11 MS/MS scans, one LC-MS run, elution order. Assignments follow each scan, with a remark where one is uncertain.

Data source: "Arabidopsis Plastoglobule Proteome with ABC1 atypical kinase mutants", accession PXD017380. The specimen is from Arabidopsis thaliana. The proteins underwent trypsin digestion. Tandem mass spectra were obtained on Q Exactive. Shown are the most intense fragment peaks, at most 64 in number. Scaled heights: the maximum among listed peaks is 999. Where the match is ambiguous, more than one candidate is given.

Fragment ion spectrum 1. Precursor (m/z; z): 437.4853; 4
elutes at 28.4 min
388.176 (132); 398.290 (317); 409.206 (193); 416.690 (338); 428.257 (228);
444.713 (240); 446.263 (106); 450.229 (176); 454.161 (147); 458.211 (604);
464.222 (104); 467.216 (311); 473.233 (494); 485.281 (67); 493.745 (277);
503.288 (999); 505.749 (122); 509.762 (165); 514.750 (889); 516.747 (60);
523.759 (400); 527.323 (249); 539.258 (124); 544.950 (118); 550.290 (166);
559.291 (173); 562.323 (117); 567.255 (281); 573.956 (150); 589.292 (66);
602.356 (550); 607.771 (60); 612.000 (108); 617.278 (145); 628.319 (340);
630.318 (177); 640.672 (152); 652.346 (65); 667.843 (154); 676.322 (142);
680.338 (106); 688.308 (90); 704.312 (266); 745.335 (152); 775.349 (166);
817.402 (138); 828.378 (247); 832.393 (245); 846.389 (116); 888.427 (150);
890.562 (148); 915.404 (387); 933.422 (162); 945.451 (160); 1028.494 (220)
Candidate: LSGGDHIHAGTVVGKLEG (99%)
Formula: C75H123N23O25
Error: +3.5 ppm
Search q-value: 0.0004
Protein's organism: Arabidopsis thaliana
Measured neutral mass: 1745.912 Da
Residues the ladder does not order: L1-H6, K15-G18
Matched peaks:
388.176 (132) (n/a); 398.290 (317) (n/a); 409.206 (193) (b8++); 416.690 (338) (n/a); 428.257 (228) (y4-H2O+);
444.713 (240) (b9++); 446.263 (106) (y4+); 450.229 (176) (n/a); 454.161 (147) (n/a); 458.211 (604) (n/a);
464.222 (104) (b10-H2O++); 467.216 (311) (n/a); 473.233 (494) (b10++); 485.281 (67) (y5-H2O+); 493.745 (277) (n/a);
503.288 (999) (y5+); 505.749 (122) (n/a); 509.762 (165) (n/a); 514.750 (889) (b11-H2O++); 516.747 (60) (n/a);
523.759 (400) (b11++); 527.323 (249) (n/a); 539.258 (124) (a6+); 544.950 (118) (n/a); 550.290 (166) (n/a);
559.291 (173) (n/a); 562.323 (117) (n/a); 567.255 (281) (b6+); 573.956 (150) (n/a); 589.292 (66) (n/a);
602.356 (550) (y6+); 607.771 (60) (n/a); 612.000 (108) (n/a); 617.278 (145) (n/a); 628.319 (340) (n/a);
630.318 (177) (n/a); 640.672 (152) (n/a); 652.346 (65) (a7+); 667.843 (154) (n/a); 676.322 (142) (n/a);
680.338 (106) (b7+); 688.308 (90) (n/a); 704.312 (266) (n/a); 745.335 (152) (n/a); 775.349 (166) (n/a);
817.402 (138) (b8+); 828.378 (247) (n/a); 832.393 (245) (n/a); 846.389 (116) (n/a); 888.427 (150) (b9+);
890.562 (148) (n/a); 915.404 (387) (n/a); 933.422 (162) (n/a); 945.451 (160) (b10+); 1028.494 (220) (b11-H2O+)

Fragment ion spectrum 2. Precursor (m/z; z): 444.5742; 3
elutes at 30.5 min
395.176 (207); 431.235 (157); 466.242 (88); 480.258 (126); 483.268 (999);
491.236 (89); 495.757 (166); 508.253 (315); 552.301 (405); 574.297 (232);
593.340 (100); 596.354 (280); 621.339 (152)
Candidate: DLLEAH[+57.0215]IPPGGR (35%)
Measured neutral mass: 1330.701 Da
Matched peaks:
395.176 (207) (n/a); 431.235 (157) (y8++); 466.242 (88) (y5-NH3+); 480.258 (126) (n/a); 483.268 (999) (y5+);
491.236 (89) (n/a); 495.757 (166) (y9++); 508.253 (315) (int(LEAH[+57.0215])); 552.301 (405) (y10++); 574.297 (232) (n/a);
593.340 (100) (n/a); 596.354 (280) (y6+); 621.339 (152) (n/a)

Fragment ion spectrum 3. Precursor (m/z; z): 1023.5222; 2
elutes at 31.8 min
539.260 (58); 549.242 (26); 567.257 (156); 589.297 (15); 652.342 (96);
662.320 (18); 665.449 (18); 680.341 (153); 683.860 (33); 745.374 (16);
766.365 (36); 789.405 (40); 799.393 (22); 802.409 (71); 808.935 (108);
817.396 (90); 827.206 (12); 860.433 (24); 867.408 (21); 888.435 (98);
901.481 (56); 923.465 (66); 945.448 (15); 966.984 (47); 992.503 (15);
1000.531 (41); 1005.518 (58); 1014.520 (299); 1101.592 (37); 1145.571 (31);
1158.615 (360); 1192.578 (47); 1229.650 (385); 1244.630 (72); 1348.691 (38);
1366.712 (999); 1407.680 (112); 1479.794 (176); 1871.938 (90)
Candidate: LSGGDHIHAGTVVGK[+27.9949]LEGDR (90%)
Formula: C86H140N28O30
Error: +0.4 ppm
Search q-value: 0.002
Protein's organism: Arabidopsis thaliana
Measured neutral mass: 2045.030 Da
Residues the ladder does not order: G3-D5, G14-K15, L16-D19
Matched peaks:
539.260 (58) (a6+); 549.242 (26) (b6-H2O+); 567.257 (156) (b6+); 589.297 (15) (y5+); 652.342 (96) (a7+);
662.320 (18) (b7-H2O+); 665.449 (18) (n/a); 680.341 (153) (b7+); 683.860 (33) (y13++); 745.374 (16) (n/a);
766.365 (36) (n/a); 789.405 (40) (a8+); 799.393 (22) (b8-H2O+); 802.409 (71) (y7+); 808.935 (108) (y15++);
817.396 (90) (b8+); 827.206 (12) (n/a); 860.433 (24) (n/a); 867.408 (21) (n/a); 888.435 (98) (b9+);
901.481 (56) (y8+); 923.465 (66) (y18++); 945.448 (15) (b10+); 966.984 (47) (y19++); 992.503 (15) (n/a);
1000.531 (41) (y9+); 1005.518 (58) (n/a); 1014.520 (299) (precursor-H2O++); 1101.592 (37) (y10+); 1145.571 (31) (b12+);
1158.615 (360) (y11+); 1192.578 (47) (n/a); 1229.650 (385) (y12+); 1244.630 (72) (b13+); 1348.691 (38) (y13-H2O+);
1366.712 (999) (y13+); 1407.680 (112) (n/a); 1479.794 (176) (y14+); 1871.938 (90) (b19+)

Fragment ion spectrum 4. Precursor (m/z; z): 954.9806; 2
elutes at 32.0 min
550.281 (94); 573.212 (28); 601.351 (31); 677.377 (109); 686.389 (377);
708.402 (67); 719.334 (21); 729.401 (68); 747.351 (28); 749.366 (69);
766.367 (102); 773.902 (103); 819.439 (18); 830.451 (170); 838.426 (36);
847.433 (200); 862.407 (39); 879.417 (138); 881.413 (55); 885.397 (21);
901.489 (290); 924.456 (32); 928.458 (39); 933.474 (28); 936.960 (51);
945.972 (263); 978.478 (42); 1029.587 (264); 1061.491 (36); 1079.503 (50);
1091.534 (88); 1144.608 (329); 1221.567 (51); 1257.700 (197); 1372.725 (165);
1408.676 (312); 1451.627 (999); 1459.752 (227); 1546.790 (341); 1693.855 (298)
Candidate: SQFSSDLDKATQNQLAR (99%)
Formula: C79H129N25O30
Error: +6.8 ppm
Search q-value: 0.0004
Protein's organism: Arabidopsis thaliana
Measured neutral mass: 1907.947 Da
Residues the ladder does not order: S1-Q2, N13-R17
Matched peaks:
550.281 (94) (n/a); 573.212 (28) (n/a); 601.351 (31) (y5+); 677.377 (109) (n/a); 686.389 (377) (n/a);
708.402 (67) (n/a); 719.334 (21) (n/a); 729.401 (68) (y6+); 747.351 (28) (n/a); 749.366 (69) (n/a);
766.367 (102) (n/a); 773.902 (103) (y14++); 819.439 (18) (n/a); 830.451 (170) (y7+); 838.426 (36) (y15-H2O++);
847.433 (200) (y15++); 862.407 (39) (n/a); 879.417 (138) (n/a); 881.413 (55) (n/a); 885.397 (21) (n/a);
901.489 (290) (y8+); 924.456 (32) (n/a); 928.458 (39) (n/a); 933.474 (28) (n/a); 936.960 (51) (n/a);
945.972 (263) (precursor-H2O++); 978.478 (42) (n/a); 1029.587 (264) (y9+); 1061.491 (36) (b10-H2O+); 1079.503 (50) (b10+);
1091.534 (88) (n/a); 1144.608 (329) (y10+); 1221.567 (51) (n/a); 1257.700 (197) (y11+); 1372.725 (165) (y12+);
1408.676 (312) (n/a); 1451.627 (999) (n/a); 1459.752 (227) (y13+); 1546.790 (341) (y14+); 1693.855 (298) (y15+)

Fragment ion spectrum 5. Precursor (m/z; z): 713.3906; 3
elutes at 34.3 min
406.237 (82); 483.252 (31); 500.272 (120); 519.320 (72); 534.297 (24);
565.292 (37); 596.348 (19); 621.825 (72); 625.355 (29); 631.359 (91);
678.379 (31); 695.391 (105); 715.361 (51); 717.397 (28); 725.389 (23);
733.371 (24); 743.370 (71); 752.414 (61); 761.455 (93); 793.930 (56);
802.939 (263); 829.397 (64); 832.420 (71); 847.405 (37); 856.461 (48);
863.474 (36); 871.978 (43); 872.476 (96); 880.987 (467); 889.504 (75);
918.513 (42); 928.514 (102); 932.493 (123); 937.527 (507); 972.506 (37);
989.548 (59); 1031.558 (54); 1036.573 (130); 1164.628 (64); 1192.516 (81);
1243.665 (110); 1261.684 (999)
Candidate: TYLK[+27.9949]TNKPQFQEIIASTK (90%)
Formula: C97H156N24O30
Error: +3.8 ppm
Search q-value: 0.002
Protein's organism: Arabidopsis thaliana
Measured neutral mass: 2137.150 Da
Residues the ladder does not order: T1-Y2, E12-I13, A15-K18
Matched peaks:
406.237 (82) (y4+); 483.252 (31) (n/a); 500.272 (120) (n/a); 519.320 (72) (y5+); 534.297 (24) (b4+);
565.292 (37) (n/a); 596.348 (19) (n/a); 621.825 (72) (n/a); 625.355 (29) (y16+++); 631.359 (91) (n/a);
678.379 (31) (n/a); 695.391 (105) (y12++); 715.361 (51) (n/a); 717.397 (28) (n/a); 725.389 (23) (n/a);
733.371 (24) (n/a); 743.370 (71) (n/a); 752.414 (61) (y13++); 761.455 (93) (y7+); 793.930 (56) (y14-H2O++);
802.939 (263) (y14++); 829.397 (64) (n/a); 832.420 (71) (n/a); 847.405 (37) (n/a); 856.461 (48) (n/a);
863.474 (36) (n/a); 871.978 (43) (y15-H2O++); 872.476 (96) (y8-NH3+); 880.987 (467) (y15++); 889.504 (75) (y8+);
918.513 (42) (n/a); 928.514 (102) (y16-H2O++); 932.493 (123) (n/a); 937.527 (507) (y16++); 972.506 (37) (n/a);
989.548 (59) (n/a); 1031.558 (54) (n/a); 1036.573 (130) (y9+); 1164.628 (64) (y10+); 1192.516 (81) (n/a);
1243.665 (110) (y11-H2O+); 1261.684 (999) (y11+)

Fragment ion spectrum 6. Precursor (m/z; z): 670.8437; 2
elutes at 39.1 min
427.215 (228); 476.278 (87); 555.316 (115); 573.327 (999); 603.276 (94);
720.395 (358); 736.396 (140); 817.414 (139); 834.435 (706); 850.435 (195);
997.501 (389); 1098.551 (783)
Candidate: no confident match
Measured neutral mass: 1339.673 Da

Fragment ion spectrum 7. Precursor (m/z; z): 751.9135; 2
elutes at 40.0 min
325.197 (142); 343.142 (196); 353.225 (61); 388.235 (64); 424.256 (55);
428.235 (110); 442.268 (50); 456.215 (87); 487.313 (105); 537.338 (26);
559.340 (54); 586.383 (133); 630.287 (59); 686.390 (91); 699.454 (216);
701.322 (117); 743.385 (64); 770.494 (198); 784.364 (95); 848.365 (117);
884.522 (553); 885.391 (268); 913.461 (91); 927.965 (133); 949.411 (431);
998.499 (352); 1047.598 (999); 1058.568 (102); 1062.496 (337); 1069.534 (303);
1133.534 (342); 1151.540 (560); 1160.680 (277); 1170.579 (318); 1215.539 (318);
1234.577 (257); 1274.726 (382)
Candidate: MPNIYNALVVK[+27.9949]GR (85%)
Formula: C67H111N19O18S
Error: +3.3 ppm
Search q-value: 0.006
Protein's organism: Arabidopsis thaliana
Measured neutral mass: 1501.812 Da
Residues the ladder does not order: L8-V10, K11-R13
Matched peaks:
325.197 (142) (n/a); 343.142 (196) (b3+); 353.225 (61) (n/a); 388.235 (64) (y3+); 424.256 (55) (n/a);
428.235 (110) (n/a); 442.268 (50) (n/a); 456.215 (87) (n/a); 487.313 (105) (n/a); 537.338 (26) (n/a);
559.340 (54) (n/a); 586.383 (133) (n/a); 630.287 (59) (n/a); 686.390 (91) (y12++); 699.454 (216) (y6+);
701.322 (117) (n/a); 743.385 (64) (precursor-NH3++); 770.494 (198) (y7+); 784.364 (95) (n/a); 848.365 (117) (n/a);
884.522 (553) (y8+); 885.391 (268) (n/a); 913.461 (91) (n/a); 927.965 (133) (n/a); 949.411 (431) (n/a);
998.499 (352) (b9-H2O+); 1047.598 (999) (y9+); 1058.568 (102) (n/a); 1062.496 (337) (n/a); 1069.534 (303) (n/a);
1133.534 (342) (n/a); 1151.540 (560) (n/a); 1160.680 (277) (y10+); 1170.579 (318) (n/a); 1215.539 (318) (n/a);
1234.577 (257) (n/a); 1274.726 (382) (y11+)

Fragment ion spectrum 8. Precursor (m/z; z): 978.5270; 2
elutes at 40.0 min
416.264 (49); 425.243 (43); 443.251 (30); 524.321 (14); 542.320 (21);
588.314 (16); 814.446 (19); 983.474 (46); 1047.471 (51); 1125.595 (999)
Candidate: not identified
Measured neutral mass: 1955.039 Da

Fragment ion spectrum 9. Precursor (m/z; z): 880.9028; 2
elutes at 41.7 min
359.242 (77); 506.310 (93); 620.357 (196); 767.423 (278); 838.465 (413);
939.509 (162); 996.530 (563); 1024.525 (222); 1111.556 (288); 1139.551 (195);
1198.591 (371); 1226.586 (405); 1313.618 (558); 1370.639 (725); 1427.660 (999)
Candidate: ADFGGS[+27.9949]SDGTAFNFLAR (45%); or ADFGGSS[+27.9949]DGTAFNFLAR (40%)
Localization is not certain.
Measured neutral mass: 1759.791 Da
Matched peaks, taking the likeliest candidate:
359.242 (77) (y3+); 506.310 (93) (y4+); 620.357 (196) (y5+); 767.423 (278) (y6+); 838.465 (413) (y7+);
939.509 (162) (y8+); 996.530 (563) (y9+); 1024.525 (222) (n/a); 1111.556 (288) (y10+); 1139.551 (195) (n/a);
1198.591 (371) (y11+); 1226.586 (405) (n/a); 1313.618 (558) (y12+); 1370.639 (725) (y13+); 1427.660 (999) (y14+)

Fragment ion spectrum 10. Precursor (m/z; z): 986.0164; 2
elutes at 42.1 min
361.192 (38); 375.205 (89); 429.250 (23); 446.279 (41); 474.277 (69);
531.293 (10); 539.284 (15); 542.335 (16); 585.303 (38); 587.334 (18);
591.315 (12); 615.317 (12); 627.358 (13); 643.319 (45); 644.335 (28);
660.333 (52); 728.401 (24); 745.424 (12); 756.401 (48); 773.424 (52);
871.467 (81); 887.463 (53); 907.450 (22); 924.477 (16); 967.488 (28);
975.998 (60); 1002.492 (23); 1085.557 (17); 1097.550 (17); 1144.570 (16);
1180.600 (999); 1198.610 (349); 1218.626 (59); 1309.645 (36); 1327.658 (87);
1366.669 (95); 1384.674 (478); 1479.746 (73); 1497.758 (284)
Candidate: IFNVLGEPVDNLGP[+15.9949]VDTR (50%); or IFNVLGEP[+15.9949]VDNLGPVDTR (15%)
Localization is not certain.
Measured neutral mass: 1970.018 Da
Matched peaks, taking the likeliest candidate:
361.192 (38) (int(FNV)); 375.205 (89) (b3+); 429.250 (23) (n/a); 446.279 (41) (a4+); 474.277 (69) (b4+);
531.293 (10) (n/a); 539.284 (15) (int(PVDNL)); 542.335 (16) (n/a); 585.303 (38) (y5-H2O+); 587.334 (18) (n/a);
591.315 (12) (n/a); 615.317 (12) (n/a); 627.358 (13) (b6-NH3+); 643.319 (45) (n/a); 644.335 (28) (n/a);
660.333 (52) (y6+); 728.401 (24) (n/a); 745.424 (12) (a7+); 756.401 (48) (b7-NH3+); 773.424 (52) (b7+);
871.467 (81) (n/a); 887.463 (53) (y8+); 907.450 (22) (n/a); 924.477 (16) (n/a); 967.488 (28) (n/a);
975.998 (60) (n/a); 1002.492 (23) (y9+); 1085.557 (17) (n/a); 1097.550 (17) (n/a); 1144.570 (16) (n/a);
1180.600 (999) (b11-H2O+); 1198.610 (349) (b11+); 1218.626 (59) (n/a); 1309.645 (36) (y12-H2O+); 1327.658 (87) (y12+);
1366.669 (95) (y13-H2O+); 1384.674 (478) (y13+); 1479.746 (73) (y14-H2O+); 1497.758 (284) (y14+)

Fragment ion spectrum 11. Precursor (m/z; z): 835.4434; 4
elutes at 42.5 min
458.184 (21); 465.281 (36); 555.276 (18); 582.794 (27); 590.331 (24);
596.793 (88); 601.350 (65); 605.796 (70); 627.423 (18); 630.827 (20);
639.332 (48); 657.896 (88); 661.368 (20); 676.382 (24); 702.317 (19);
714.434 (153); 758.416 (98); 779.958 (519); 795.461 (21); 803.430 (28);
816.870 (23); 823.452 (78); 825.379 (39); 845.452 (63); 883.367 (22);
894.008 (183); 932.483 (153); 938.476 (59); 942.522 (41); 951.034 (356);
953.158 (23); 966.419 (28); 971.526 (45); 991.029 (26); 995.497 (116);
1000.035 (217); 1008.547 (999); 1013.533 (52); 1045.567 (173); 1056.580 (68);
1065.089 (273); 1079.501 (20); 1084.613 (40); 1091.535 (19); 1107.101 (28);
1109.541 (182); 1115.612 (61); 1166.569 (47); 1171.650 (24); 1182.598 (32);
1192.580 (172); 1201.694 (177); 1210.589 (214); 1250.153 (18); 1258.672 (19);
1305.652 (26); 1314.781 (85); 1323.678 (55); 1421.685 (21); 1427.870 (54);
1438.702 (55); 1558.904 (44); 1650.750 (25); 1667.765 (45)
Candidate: unknown
Measured neutral mass: 3337.744 Da